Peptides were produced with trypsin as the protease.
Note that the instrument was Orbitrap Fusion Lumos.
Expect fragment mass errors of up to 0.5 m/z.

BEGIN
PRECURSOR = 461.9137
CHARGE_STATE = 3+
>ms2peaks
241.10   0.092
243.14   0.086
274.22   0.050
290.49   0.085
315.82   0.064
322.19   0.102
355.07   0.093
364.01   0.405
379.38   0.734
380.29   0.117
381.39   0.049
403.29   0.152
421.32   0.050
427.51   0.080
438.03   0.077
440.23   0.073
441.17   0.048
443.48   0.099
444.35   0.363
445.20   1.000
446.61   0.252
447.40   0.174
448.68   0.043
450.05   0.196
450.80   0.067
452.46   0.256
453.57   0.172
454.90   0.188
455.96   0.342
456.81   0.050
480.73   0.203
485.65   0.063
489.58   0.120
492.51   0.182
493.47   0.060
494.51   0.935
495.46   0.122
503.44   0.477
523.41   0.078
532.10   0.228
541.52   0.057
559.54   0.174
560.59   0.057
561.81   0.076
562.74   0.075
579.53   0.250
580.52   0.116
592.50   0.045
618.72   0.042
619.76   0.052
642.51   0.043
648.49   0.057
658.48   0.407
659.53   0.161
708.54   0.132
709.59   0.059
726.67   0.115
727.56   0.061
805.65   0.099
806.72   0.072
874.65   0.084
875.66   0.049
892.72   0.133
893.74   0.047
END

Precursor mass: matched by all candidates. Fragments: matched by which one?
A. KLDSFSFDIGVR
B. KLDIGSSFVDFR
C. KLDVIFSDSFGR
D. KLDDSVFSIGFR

The answer is D.

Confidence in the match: almost certain, 99%
Matched peaks: y5(2+) at 290.49 | y6(2+) at 364.01 | y3 at 379.38 | y3 iso1 at 380.29 | b7(2+) at 403.29 | parent-H2O(3+) at 455.96 | y4 at 492.51 | y4 iso1 at 493.47 | b9-H2O(2+) at 494.51 | b9(2+) at 503.44 | b10(2+) at 532.10 | b5-H2O at 541.52 | b5 at 559.54 | b5 iso1 at 560.59 | y5 at 579.53 | y5 iso1 at 580.52 | b6 at 658.48 | b6 iso1 at 659.53 | y6-H2O at 708.54 | y6 at 726.67 | y6 iso1 at 727.56 | b7 at 805.65 | b8-H2O at 874.65 | b8-H2O iso1 at 875.66 | b8 at 892.72 | b8 iso1 at 893.74